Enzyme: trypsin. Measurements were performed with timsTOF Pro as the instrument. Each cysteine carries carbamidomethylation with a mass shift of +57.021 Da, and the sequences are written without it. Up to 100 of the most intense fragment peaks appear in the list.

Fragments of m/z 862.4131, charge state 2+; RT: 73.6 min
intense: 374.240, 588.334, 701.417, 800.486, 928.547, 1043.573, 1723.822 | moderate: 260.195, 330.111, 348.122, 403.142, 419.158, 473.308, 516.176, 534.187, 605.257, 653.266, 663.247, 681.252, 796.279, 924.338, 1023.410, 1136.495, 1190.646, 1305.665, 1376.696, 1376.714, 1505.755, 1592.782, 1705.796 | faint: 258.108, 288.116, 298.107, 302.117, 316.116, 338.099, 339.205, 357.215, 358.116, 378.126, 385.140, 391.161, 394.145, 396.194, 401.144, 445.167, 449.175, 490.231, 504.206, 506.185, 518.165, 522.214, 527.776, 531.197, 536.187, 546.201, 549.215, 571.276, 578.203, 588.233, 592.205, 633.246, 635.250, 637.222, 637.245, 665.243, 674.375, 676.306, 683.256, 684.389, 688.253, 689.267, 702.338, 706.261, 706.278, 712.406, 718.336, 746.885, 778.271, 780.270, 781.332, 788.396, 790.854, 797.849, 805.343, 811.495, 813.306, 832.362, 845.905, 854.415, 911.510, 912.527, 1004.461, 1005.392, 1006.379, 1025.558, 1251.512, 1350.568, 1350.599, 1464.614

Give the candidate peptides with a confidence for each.
MSEADFDQVIDVNLK
Posterior probability: 99%

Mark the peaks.
260.195 -> y2, 288.116 -> internal-SEA, 316.116 -> internal-EAD, 330.111 -> b3-H2O, 348.122 -> b3, 357.215 -> y3-NH3, 374.240 -> y3, 378.126 -> internal-DFD, 391.161 -> internal-FDQ, 401.144 -> b4-H2O, 419.158 -> b4, 473.308 -> y4, 490.231 -> internal-FDQV, 506.185 -> internal-DFDQ, 516.176 -> b5-H2O, 534.187 -> b5, 588.334 -> y5, 663.247 -> b6-H2O, 681.252 -> b6, 684.389 -> y6-NH3, 701.417 -> y6, 778.271 -> b7-H2O, 796.279 -> b7, 800.486 -> y7, 911.510 -> y8-NH3, 924.338 -> b8, 928.547 -> y8, 1005.392 -> b9-H2O, 1006.379 -> b9-NH3, 1023.410 -> b9, 1025.558 -> y9-H2O, 1043.573 -> y9, 1136.495 -> b10, 1190.646 -> y10, 1251.512 -> b11, 1305.665 -> y11, 1350.599 -> b12, 1376.714 -> y12, 1464.614 -> b13, 1505.755 -> y13, 1592.782 -> y14, 1723.822 -> parent